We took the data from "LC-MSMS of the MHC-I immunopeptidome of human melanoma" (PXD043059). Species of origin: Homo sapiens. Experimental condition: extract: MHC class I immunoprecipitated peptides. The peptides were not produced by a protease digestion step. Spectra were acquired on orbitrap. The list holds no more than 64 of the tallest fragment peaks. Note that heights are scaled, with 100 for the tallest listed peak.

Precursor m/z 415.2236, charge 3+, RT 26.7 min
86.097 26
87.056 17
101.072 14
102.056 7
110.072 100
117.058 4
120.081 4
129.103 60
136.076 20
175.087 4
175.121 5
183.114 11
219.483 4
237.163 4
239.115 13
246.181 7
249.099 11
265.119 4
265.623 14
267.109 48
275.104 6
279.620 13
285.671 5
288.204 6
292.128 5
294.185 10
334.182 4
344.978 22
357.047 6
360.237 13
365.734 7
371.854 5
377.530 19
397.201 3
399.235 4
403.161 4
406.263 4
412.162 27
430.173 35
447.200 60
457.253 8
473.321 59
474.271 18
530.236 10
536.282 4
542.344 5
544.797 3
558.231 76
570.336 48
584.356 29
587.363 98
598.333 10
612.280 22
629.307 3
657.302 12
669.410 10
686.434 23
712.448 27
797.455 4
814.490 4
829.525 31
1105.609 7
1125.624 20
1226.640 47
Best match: HEYQVNGKRI
Confidence in the match: 0.99
Molecular formula: C54H86N18O16; Calculated monoisotopic mass: 1242.6469 Da; Intensity explained: 59%; Bond coverage: 6 of 9; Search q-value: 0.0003; Protein match: Septin-9 (SEPTIN9, Q9UHD8); Order not fixed by the main ion series: H1-E2, G7-K8, R9-I10
Fragment assignments:
- 86.097: imm. L/I
- 87.056: imm. N
- 101.072: imm. Q
- 102.056: imm. E
- 110.072: imm. H
- 136.076: imm. Y
- 237.163: y_4++
- 239.115: a_2
- 249.099: b_2-H2O
- 267.109: b_2
- 279.620: b_4++
- 285.671: y_5-NH3++
- 288.204: y_2
- 292.128: YQ internal
- 294.185: y_5++
- 399.235: y_7-NH3++
- 412.162: b_3-H2O
- 430.173: b_3
- 473.321: y_4
- 530.236: a_4
- 544.797: y_9-H2O++
- 558.231: b_4
- 570.336: y_5-NH3
- 587.363: y_5
- 629.307: a_5
- 657.302: b_5
- 669.410: y_6-NH3
- 686.434: y_6
- 814.490: y_7